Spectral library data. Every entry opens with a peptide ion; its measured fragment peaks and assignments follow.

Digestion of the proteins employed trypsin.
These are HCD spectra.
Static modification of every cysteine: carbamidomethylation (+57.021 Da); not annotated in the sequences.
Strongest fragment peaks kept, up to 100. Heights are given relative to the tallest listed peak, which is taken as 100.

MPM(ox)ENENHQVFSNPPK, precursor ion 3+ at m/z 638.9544
• 110.071 — 63 = immonium H
• 120.081 — 20 = immonium F
• 129.103 — 36 = y1-H2O
• 136.076 — 26
• 145.657 — 11
• 147.113 — 21 = y1
• 169.309 — 12
• 173.649 — 12
• 181.096 — 13
• 244.165 — 26 = y2
• 341.218 — 100 = y3
• 359.589 — 12
• 443.180 — 16
• 445.239 — 23
• 498.697 — 28
• 542.297 — 15 = y5
• 548.726 — 13
• 564.204 — 15
• 573.939 — 19
• 574.279 — 26
• 595.273 — 38 = y15^3
• 608.271 — 14
• 689.365 — 23 = y6
• 788.430 — 20 = y7
• 804.323 — 13
• 843.874 — 16 = y14^2
• 892.404 — 19 = y15^2
• 1952.573 — 16
Confidence: 98%

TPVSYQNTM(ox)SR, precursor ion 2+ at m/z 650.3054
• 111.383 — 4
• 129.102 — 7
• 136.063 — 3
• 136.076 — 10 = immonium Y
• 153.102 — 3
• 155.081 — 6
• 159.114 — 4
• 169.133 — 38 = int(PV-CO)
• 171.113 — 46 = a2
• 171.130 — 4
• 175.119 — 9 = y1
• 181.096 — 5 = b2-H2O
• 185.089 — 3
• 195.766 — 3
• 197.128 — 21 = int(PV)
• 199.108 — 56 = b2
• 223.108 — 5
• 229.119 — 3
• 262.151 — 3 = y2
• 266.150 — 4 = int(PVS-H2O)
• 268.130 — 4
• 280.167 — 11 = b3-H2O
• 284.161 — 12 = int(PVS)
• 298.176 — 30 = b3
• 319.174 — 3
• 355.071 — 4
• 359.028 — 11
• 362.983 — 3
• 367.197 — 12 = b4-H2O
• 367.249 — 3
• 385.208 — 10 = b4
• 403.192 — 7
• 429.090 — 3
• 493.202 — 3 = int(SYQN)
• 502.260 — 3
• 510.236 — 5 = y4
• 527.963 — 3
• 530.260 — 5 = b5-H2O
• 532.698 — 3
• 560.279 — 15 = y5-CH4SO
• 564.553 — 3
• 567.781 — 11 = y10-CH4SO^2
• 590.772 — 4 = y10-H2O^2
• 591.275 — 4 = y10-H2O^2 13C
• 599.779 — 23 = y10^2
• 609.307 — 4
• 617.794 — 4
• 618.299 — 5
• 624.277 — 25 = y5
• 641.297 — 3 = precursor-H2O^2
• 641.792 — 4 = precursor-NH3^2
• 648.350 — 3
• 671.316 — 3
• 678.307 — 4
• 688.339 — 22 = y6-CH4SO
• 735.321 — 4
• 752.338 — 27 = y6
• 851.405 — 26 = y7-CH4SO
• 911.388 — 4
• 915.405 — 26 = y7
• 920.416 — 5
• 921.417 — 8
• 922.409 — 4
• 938.221 — 3
• 938.430 — 100 = y8-CH4SO
• 984.428 — 5 = y8-H2O
• 985.396 — 4 = y8-NH3
• 1002.431 — 93 = y8
• 1037.499 — 35 = y9-CH4SO
• 1101.498 — 26 = y9
• 1111.497 — 3
Confidence: 99%

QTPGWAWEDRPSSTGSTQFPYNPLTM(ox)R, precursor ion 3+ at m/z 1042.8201
• 120.081 — 9 = immonium F
• 140.070 — 32
• 159.092 — 37 = immonium W
• 175.119 — 9 = y1
• 183.113 — 15
• 184.108 — 30
• 185.092 — 40
• 188.071 — 9
• 200.139 — 40
• 202.083 — 15
• 202.119 — 22 = a2
• 212.103 — 32 = y3^2
• 213.087 — 10 = b2-NH3
• 216.098 — 35
• 228.134 — 33
• 230.114 — 30 = b2
• 297.155 — 12
• 312.130 — 11
• 313.115 — 10
• 313.166 — 13
• 315.148 — 21
• 316.128 — 32
• 330.142 — 20
• 333.156 — 24
• 341.161 — 28 = int(PGW)
• 366.178 — 10 = b4-H2O
• 384.189 — 14 = b4
• 403.161 — 10
• 412.198 — 19 = int(PGWA)
• 420.189 — 9
• 504.253 — 16 = y8^2
• 516.217 — 11
• 517.206 — 9
• 525.248 — 13
• 534.230 — 10
• 553.246 — 9 = b5-NH3
• 569.340 — 11 = y5-CH4SO
• 633.339 — 24 = y5
• 655.302 — 11
• 702.836 — 10
• 711.841 — 16
• 747.377 — 15 = y6
• 768.384 — 9
• 808.370 — 8
• 825.404 — 9
• 830.380 — 20
• 863.886 — 10 = b16-NH3^2
• 869.410 — 9
• 871.408 — 11
• 872.392 — 14 = b16^2
• 892.429 — 11 = y7-H2O
• 893.409 — 15 = y7-NH3
• 910.441 — 25 = y7
• 943.498 — 56 = y8-CH4SO
• 996.493 — 10
• 1007.497 — 71 = y8
• 1012.488 — 15
• 1015.813 — 22
• 1016.131 — 14
• 1016.484 — 9
• 1028.501 — 12 = y18^2
• 1034.997 — 10
• 1037.198 — 16
• 1037.456 — 18
• 1039.496 — 18
• 1040.484 — 41
• 1057.505 — 43
• 1090.572 — 14 = y9-CH4SO
• 1109.499 — 20
• 1126.532 — 21
• 1146.491 — 9
• 1150.526 — 9 = y20^2
• 1154.565 — 16 = y9
• 1211.569 — 15 = y21-CH4SO^2
• 1243.587 — 11 = y21^2
• 1244.076 — 23
• 1247.097 — 17 = y22-CH4SO^2
• 1247.595 — 31 = y22-CH4SO^2 13C
• 1248.583 — 9
• 1279.105 — 13 = y22^2
• 1279.595 — 28
• 1292.581 — 10
• 1310.571 — 15
• 1326.643 — 10
• 1327.605 — 11
• 1372.630 — 9
• 1395.653 — 10
• 1405.651 — 13
• 1417.182 — 45
• 1417.675 — 100
• 1422.678 — 14
• 1423.664 — 24
• 1440.688 — 36
• 1449.175 — 31 = y25^2
• 1449.674 — 64 = y25^2 13C
• 1536.747 — 25
• 1553.773 — 32
• 1650.817 — 16
• 1667.813 — 11
• 1859.870 — 11
Confidence: 98%